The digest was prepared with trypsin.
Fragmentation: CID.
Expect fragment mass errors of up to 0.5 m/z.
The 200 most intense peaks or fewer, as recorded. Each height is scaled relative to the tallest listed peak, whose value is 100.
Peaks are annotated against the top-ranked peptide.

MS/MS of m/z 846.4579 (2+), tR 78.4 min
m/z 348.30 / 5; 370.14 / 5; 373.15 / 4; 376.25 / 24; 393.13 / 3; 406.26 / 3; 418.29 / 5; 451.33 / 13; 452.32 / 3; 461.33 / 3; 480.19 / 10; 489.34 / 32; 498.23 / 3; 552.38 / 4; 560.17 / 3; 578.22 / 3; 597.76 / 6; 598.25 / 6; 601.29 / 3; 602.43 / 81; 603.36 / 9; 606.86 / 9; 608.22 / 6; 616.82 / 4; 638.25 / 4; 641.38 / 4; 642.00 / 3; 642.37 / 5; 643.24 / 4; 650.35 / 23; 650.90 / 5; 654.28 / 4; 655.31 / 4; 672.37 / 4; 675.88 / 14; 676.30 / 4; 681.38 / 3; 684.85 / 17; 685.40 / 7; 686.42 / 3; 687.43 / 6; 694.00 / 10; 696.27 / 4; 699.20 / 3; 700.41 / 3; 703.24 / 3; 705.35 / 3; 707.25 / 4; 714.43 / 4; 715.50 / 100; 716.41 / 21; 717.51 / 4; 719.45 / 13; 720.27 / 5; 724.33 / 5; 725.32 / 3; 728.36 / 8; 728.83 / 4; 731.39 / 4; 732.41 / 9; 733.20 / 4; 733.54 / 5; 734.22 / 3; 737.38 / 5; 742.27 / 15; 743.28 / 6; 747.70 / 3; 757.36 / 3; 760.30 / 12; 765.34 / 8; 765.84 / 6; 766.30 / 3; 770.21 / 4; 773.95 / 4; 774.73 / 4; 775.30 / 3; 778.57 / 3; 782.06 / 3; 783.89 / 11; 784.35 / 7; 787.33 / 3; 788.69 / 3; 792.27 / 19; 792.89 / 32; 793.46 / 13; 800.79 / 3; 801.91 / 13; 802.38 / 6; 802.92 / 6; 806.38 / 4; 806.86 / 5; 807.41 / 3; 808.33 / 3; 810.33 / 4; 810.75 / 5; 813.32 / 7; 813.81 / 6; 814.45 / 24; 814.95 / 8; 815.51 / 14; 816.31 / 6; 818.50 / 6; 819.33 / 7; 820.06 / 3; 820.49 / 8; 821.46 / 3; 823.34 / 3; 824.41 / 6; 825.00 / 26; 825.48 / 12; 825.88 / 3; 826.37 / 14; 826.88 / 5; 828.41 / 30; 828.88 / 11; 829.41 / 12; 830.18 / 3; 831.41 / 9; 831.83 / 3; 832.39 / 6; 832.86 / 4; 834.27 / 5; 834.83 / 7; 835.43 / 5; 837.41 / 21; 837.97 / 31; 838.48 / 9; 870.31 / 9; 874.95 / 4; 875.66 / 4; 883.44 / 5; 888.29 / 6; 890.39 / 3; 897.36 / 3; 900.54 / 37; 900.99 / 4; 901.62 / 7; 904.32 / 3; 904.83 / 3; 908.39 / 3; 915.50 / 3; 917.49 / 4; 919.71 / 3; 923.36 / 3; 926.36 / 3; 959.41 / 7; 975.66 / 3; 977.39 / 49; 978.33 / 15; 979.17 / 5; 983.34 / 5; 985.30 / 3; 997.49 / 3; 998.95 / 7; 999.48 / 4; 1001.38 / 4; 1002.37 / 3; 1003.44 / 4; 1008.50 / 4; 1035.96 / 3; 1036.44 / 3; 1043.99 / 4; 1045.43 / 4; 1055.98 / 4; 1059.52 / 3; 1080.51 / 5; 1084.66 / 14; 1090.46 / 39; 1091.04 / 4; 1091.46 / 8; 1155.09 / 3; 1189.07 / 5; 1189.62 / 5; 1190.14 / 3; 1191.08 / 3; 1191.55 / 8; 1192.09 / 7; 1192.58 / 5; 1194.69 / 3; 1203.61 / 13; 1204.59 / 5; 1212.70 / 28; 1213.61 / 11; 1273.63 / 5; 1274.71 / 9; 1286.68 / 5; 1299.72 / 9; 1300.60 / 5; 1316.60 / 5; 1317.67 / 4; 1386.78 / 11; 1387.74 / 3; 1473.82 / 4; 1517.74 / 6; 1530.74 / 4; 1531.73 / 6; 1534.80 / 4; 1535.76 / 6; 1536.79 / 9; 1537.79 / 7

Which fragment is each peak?
393.13 -> y4; 480.19 -> y5; 608.22 -> y6; 792.27 -> y8; 977.39 -> y10; 1090.46 -> y11; 1203.61 -> y12; 376.25 -> b1; 489.34 -> b2; 602.43 -> b3; 715.50 -> b4; 900.54 -> b6; 1084.66 -> b8; 1212.70 -> b9; 1299.72 -> b10; 1386.78 -> b11; 1473.82 -> b12; 775.30 -> y8-NH3; 831.41 -> y9-H2O; 959.41 -> y10-H2O; 825.48 -> b5-H2O; 1194.69 -> b9-H2O; 461.33 -> a2; 837.41 -> precursor-H2O 2+; 603.36 -> b3 isotope; 716.41 -> b4 isotope; 978.33 -> y10 isotope; 1204.59 -> y12 isotope; 1213.61 -> b9 isotope; 1300.60 -> b10 isotope; 1387.74 -> b11 isotope

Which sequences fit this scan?
[TMTpro]-ALLLQGPSQSSSEA (confidence 0.99)

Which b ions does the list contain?
b1, b2, b3, b4, b6, b8, b9, b10, b11 and b12.